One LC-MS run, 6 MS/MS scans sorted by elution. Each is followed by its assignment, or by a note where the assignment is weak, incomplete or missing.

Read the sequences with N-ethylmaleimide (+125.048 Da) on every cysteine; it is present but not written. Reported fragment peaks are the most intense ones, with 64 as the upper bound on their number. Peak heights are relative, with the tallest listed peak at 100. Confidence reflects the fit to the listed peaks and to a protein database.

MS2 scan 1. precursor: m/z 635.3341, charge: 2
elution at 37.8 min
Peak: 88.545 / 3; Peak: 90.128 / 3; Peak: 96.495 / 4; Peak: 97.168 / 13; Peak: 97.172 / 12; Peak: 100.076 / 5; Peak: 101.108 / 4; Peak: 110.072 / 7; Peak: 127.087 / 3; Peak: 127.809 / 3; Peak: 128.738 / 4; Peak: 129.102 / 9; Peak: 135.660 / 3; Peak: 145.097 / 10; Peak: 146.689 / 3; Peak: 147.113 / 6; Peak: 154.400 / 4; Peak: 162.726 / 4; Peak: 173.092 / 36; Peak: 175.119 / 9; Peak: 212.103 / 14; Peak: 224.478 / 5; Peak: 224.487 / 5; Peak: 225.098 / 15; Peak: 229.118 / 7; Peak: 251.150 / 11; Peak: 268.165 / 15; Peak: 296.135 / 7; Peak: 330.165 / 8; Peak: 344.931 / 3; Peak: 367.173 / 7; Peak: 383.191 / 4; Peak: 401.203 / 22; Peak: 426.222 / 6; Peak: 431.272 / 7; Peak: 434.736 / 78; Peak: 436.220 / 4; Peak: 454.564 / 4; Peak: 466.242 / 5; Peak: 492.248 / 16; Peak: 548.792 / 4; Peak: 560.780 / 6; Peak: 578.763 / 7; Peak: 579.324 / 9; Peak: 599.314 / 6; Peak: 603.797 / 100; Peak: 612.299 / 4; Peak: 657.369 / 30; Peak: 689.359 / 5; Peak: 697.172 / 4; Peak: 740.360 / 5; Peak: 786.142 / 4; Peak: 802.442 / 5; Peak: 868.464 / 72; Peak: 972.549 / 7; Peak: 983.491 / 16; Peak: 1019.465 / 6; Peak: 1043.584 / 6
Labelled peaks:
m/z 147.113: y1
m/z 431.272: y3
m/z 657.369: y5
m/z 868.464: y7
m/z 434.736: y7^2+
m/z 983.491: y8
m/z 492.248: y8^2+
m/z 548.792: y9^2+
m/z 599.314: y10^2+
m/z 173.092: b2
m/z 401.203: b4
m/z 612.299: b6
m/z 129.102: y1-18
m/z 426.222: y7-17^2+
m/z 268.165: b3-18
m/z 383.191: b4-18
m/z 145.097: a2
m/z 212.103: PN internal
m/z 229.118: ID internal
m/z 330.165: TID internal
m/z 101.108: imm. K
First choice: ATIDPNPEQRK via the M+1 peak
Probability correct: 99%
Lower-ranked matches: none

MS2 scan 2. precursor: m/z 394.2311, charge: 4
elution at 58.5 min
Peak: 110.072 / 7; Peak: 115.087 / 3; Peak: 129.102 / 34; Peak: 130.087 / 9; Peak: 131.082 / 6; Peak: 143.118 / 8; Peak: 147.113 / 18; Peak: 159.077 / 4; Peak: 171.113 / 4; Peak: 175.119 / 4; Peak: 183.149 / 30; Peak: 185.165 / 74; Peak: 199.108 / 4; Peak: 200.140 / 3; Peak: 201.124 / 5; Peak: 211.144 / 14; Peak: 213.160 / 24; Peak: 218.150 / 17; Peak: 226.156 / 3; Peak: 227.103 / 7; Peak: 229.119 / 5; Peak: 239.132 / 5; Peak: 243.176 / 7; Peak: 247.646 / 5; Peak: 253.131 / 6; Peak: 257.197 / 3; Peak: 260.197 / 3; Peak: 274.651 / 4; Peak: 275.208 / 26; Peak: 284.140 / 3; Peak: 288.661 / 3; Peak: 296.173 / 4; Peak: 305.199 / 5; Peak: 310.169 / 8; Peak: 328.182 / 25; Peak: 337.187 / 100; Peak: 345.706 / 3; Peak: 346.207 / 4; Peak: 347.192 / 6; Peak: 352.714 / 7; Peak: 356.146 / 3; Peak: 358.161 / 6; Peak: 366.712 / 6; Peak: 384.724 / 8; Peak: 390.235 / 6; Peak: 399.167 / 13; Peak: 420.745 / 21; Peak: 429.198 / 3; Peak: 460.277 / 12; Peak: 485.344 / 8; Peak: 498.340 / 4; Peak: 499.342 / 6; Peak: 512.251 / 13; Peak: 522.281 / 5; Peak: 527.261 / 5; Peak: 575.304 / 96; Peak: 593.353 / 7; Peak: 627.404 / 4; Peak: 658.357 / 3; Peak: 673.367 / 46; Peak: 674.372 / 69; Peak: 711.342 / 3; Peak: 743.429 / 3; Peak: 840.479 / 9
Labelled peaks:
m/z 147.113: y1
m/z 260.197: y2
m/z 485.344: y4
m/z 243.176: y4^2+
m/z 743.429: y6
m/z 840.479: y7
m/z 420.745: y7^2+
m/z 522.281: b5
m/z 310.169: b6^2+
m/z 366.712: b7^2+
m/z 129.102: y1-18
m/z 130.087: y1-17
m/z 253.131: b5-17^2+
m/z 110.072: imm. H
First choice: GKHQAPIPEEPKLK via the M+2 peak
Probability correct: 85%
Lower-ranked matches: none of these, probability 15%

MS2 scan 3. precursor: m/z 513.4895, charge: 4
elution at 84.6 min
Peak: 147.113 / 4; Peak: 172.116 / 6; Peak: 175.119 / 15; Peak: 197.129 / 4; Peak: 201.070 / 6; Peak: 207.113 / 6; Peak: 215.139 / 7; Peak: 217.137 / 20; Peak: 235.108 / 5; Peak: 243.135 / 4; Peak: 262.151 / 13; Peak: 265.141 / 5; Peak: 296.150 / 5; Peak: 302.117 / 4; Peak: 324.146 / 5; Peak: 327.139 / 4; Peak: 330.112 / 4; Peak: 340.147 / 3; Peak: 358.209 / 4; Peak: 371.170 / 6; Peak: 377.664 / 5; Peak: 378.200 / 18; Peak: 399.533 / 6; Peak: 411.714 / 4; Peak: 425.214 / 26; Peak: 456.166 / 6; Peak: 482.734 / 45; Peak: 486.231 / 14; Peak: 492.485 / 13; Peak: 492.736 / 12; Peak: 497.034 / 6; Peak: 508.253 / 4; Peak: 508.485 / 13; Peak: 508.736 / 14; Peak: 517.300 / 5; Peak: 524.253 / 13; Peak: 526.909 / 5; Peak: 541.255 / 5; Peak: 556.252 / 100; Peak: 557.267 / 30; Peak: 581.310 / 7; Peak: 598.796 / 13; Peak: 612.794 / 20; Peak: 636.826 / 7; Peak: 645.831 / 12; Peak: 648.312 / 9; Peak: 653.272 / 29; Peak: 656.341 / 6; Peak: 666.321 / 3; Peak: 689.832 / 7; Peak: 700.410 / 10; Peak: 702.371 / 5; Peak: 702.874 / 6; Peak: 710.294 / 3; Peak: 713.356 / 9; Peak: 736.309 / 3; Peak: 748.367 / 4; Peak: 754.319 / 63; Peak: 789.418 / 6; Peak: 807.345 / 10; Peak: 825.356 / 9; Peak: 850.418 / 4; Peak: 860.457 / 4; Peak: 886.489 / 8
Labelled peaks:
m/z 175.119: y1
m/z 262.151: y2
m/z 425.214: y3
m/z 653.272: y4
m/z 327.139: y4^2+
m/z 754.319: y5
m/z 377.664: y5^2+
m/z 825.356: y6
m/z 486.231: b4
m/z 557.267: b5
m/z 656.341: b6
m/z 713.356: b7
m/z 850.418: b8
m/z 482.734: b9^2+
m/z 556.252: b10^2+
m/z 371.170: b10^3+
m/z 612.794: b11^2+
m/z 648.312: b12^2+
m/z 736.309: y5-18
m/z 807.345: y6-18
m/z 235.108: b4-17^2+
m/z 689.832: b13-18^2+
m/z 508.485: precursor-18^4+
m/z 508.736: precursor-17^4+
m/z 302.117: TC-28 internal
m/z 330.112: TC internal
m/z 456.166: GHNM[Oxidation] internal
First choice: VRDDAVGHNM[Oxidation]IATCYSR via the M+2 peak
Probability correct: 99%
Lower-ranked matches: none

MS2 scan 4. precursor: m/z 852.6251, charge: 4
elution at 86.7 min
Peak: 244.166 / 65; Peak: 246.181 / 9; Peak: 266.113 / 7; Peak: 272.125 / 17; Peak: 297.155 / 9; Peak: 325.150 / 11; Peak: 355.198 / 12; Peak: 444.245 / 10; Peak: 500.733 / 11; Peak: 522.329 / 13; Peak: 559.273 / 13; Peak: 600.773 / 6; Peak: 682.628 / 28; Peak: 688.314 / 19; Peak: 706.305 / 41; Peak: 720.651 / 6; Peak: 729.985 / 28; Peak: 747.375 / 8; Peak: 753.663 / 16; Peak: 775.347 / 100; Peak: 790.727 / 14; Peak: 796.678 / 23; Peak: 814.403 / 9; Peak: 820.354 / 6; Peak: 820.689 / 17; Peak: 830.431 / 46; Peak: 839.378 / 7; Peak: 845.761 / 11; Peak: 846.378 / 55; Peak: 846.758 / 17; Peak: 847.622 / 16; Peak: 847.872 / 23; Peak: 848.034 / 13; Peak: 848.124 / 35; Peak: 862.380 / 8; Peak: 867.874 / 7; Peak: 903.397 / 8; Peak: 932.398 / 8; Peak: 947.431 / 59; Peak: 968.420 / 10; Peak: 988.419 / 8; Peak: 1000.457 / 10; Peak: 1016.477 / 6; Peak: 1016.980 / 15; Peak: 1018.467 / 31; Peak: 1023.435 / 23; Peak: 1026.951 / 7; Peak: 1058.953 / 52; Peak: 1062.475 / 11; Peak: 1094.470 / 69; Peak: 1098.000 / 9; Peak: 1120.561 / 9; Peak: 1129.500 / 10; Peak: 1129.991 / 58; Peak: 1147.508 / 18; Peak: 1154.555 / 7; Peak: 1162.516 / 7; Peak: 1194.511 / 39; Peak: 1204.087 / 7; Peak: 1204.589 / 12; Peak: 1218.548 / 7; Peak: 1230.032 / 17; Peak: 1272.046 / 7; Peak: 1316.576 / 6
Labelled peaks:
m/z 244.166: y2
m/z 444.245: y4
m/z 559.273: y5
m/z 688.314: y6
m/z 775.347: y7
m/z 846.378: y8
m/z 947.431: y9
m/z 1018.467: y10
m/z 1147.508: y11
m/z 1218.548: y12
m/z 272.125: b3
m/z 355.198: y3-18
m/z 1000.457: y10-18
m/z 500.733: y10-18^2+
m/z 1129.500: y11-18
m/z 600.773: y12-18^2+
m/z 325.150: b4-18
m/z 848.124: precursor-18^4+
First choice: Q[Deamidated]AAAEENQEHKEHMGQVEAAAEATASEDAEPK
Probability correct: 60%
Lower-ranked matches: QAAAEEN[Deamidated]QEHKEHMGQVEAAAEATASEDAEPK, probability 15%; none of these, probability 25%

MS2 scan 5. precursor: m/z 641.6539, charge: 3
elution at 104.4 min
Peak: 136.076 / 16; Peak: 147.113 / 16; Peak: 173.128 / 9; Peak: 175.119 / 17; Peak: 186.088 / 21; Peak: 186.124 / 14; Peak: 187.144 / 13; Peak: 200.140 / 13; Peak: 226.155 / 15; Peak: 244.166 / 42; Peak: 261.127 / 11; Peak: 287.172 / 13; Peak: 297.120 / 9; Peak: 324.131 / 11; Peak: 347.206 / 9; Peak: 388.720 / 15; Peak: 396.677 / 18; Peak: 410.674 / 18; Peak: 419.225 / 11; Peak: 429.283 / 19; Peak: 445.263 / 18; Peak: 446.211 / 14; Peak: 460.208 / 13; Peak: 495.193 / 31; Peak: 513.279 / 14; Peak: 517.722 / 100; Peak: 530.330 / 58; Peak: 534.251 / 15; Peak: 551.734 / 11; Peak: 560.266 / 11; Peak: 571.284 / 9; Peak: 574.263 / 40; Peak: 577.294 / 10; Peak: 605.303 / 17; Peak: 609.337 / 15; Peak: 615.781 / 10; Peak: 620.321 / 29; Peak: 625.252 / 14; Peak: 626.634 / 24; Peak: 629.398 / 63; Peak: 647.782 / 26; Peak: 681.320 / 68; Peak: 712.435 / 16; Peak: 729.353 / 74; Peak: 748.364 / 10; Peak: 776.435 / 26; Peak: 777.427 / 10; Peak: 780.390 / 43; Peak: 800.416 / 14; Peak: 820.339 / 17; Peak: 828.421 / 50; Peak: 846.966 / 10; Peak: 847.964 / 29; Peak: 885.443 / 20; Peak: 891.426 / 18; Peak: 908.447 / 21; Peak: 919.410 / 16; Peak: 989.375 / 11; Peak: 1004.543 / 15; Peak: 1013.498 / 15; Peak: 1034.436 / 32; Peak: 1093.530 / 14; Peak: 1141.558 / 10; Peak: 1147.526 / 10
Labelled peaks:
m/z 147.113: y1
m/z 419.225: y4
m/z 534.251: y5
m/z 681.320: y6
m/z 780.390: y7
m/z 908.447: y8
m/z 1093.530: y10
m/z 513.279: b4
m/z 729.353: b6
m/z 828.421: b7
m/z 885.443: b8
m/z 1013.498: b9
m/z 1141.558: b10
m/z 571.284: b10^2+
m/z 200.140: y2-18
m/z 287.172: y3-18
m/z 891.426: y8-17
m/z 446.211: y8-17^2+
First choice: NRIESEVGQQVFN[Deamidated]NSAK via the M+2 peak
Probability correct: 85%
Lower-ranked matches: none of these, probability 15%

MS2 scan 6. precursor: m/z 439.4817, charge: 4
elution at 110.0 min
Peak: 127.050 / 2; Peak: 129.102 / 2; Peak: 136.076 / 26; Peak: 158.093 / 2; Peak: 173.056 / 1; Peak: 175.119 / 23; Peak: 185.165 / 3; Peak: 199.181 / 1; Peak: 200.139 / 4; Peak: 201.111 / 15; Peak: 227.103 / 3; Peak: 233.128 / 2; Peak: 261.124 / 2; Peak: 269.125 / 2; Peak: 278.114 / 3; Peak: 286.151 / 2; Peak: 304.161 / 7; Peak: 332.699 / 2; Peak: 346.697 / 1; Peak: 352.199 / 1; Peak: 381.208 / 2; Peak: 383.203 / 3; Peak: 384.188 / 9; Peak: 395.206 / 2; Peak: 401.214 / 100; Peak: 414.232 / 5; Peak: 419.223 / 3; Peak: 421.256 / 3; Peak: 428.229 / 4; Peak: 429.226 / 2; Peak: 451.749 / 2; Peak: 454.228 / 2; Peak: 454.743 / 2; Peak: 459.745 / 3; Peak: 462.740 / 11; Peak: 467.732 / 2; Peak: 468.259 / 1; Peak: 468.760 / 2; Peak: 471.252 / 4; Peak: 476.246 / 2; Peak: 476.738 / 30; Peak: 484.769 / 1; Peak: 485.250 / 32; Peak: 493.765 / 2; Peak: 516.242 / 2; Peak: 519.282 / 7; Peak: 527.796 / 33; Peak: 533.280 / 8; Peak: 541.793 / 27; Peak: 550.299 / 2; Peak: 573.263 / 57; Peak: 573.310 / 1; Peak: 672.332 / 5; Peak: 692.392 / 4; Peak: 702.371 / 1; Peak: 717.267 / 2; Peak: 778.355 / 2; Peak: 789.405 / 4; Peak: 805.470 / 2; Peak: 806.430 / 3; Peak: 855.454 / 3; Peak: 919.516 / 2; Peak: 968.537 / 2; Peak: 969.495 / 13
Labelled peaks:
m/z 175.119: y1
m/z 304.161: y2
m/z 401.214: y3
m/z 201.111: y3^2+
m/z 516.242: y4
m/z 573.263: y5
m/z 672.332: y6
m/z 692.392: b5
m/z 346.697: b5^2+
m/z 855.454: b6
m/z 428.229: b6^2+
m/z 969.495: b7
m/z 485.250: b7^2+
m/z 541.793: b8^2+
m/z 158.093: y1-17
m/z 286.151: y2-18
m/z 383.203: y3-18
m/z 384.188: y3-17
m/z 419.223: b6-18^2+
m/z 476.246: b7-18^2+
m/z 476.738: b7-17^2+
m/z 533.280: b8-17^2+
m/z 173.056: GD internal
m/z 227.103: PE internal
m/z 233.128: PY-28 internal
m/z 261.124: PY internal
m/z 278.114: YN internal
m/z 136.076: imm. Y
First choice: KRFPYYNIVGDPER via the M+1 peak
Probability correct: 99%
Lower-ranked matches: none

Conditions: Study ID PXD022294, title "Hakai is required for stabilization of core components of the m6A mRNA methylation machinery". The sample was prepared from Drosophila melanogaster. Recorded for this sample: strain: S2R+; material: cells; genotype: control knockdown (lacZ dsRNA). Digested with trypsin. Mass spectrometer Q Exactive Plus, fragmentation HCD.